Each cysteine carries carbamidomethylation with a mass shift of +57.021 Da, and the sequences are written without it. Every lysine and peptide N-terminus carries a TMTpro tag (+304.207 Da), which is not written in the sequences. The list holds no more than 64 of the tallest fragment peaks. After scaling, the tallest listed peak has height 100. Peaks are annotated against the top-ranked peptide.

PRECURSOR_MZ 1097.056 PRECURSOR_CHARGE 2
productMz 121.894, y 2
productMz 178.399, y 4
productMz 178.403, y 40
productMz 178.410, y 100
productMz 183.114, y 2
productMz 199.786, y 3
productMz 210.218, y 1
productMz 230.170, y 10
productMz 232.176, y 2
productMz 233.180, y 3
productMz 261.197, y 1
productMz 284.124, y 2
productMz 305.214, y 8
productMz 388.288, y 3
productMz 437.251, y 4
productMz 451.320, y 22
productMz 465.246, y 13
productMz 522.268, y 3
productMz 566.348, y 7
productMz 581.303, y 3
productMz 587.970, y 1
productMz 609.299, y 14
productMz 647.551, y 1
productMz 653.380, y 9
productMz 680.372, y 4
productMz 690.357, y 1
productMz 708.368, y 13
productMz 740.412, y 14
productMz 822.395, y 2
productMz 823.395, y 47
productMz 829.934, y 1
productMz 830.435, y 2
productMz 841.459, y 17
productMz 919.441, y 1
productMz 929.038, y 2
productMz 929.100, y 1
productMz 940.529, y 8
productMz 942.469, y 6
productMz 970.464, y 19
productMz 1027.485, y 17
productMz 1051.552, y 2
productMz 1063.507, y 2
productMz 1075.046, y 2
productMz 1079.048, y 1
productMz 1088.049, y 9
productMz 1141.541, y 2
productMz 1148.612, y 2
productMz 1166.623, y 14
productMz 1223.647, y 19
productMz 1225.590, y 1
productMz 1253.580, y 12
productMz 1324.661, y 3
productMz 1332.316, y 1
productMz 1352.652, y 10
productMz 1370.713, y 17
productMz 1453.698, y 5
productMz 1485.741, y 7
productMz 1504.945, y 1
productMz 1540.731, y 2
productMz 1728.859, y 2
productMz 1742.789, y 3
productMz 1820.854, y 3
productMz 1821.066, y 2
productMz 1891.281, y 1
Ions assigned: 451.320 = y_1, 566.348 = y_2, 653.380 = y_3, 740.412 = y_4, 841.459 = y_5, 940.529 = y_6, 1166.623 = y_8, 1223.647 = y_9, 1370.713 = y_10, 1485.741 = y_11, 1728.859 = y_14, 465.246 = b_1, 522.268 = b_2, 609.299 = b_3, 708.368 = b_4, 823.395 = b_5, 970.464 = b_6, 1027.485 = b_7, 1253.580 = b_9, 1352.652 = b_10, 1453.698 = b_11, 1540.731 = b_12, 1742.789 = b_14, 1051.552 = y_7-H2O, 1148.612 = y_8-H2O, 690.357 = b_4-H2O, 437.251 = a_1, 581.303 = a_3, 680.372 = a_4, 942.469 = a_6, 1225.590 = a_9, 1324.661 = a_10, 1088.049 = p-H2O++, 284.124 = internal-GPE, 305.214 = intact tag
Top hit: CGSVDFGPEVTSSDK
How sure: 0.99
Runners-up: none in contention
Formula: C81[13C]14H151N19[15N]4O33S; Calculated mass: 2192.0916 Da; Bond coverage: 13 of 14; Source protein: Vacuolar protein sorting-associated protein 33B (VPS33B, Q9H267); Protein's organism: Homo sapiens; Order not shown by the fragments: P8-E9

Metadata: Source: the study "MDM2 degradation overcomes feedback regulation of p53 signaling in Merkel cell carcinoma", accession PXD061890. The origin of the sample is Homo sapiens. Proteolysis was carried out with trypsin. Mass spectrometer Orbitrap Fusion Lumos, fragmentation HCD.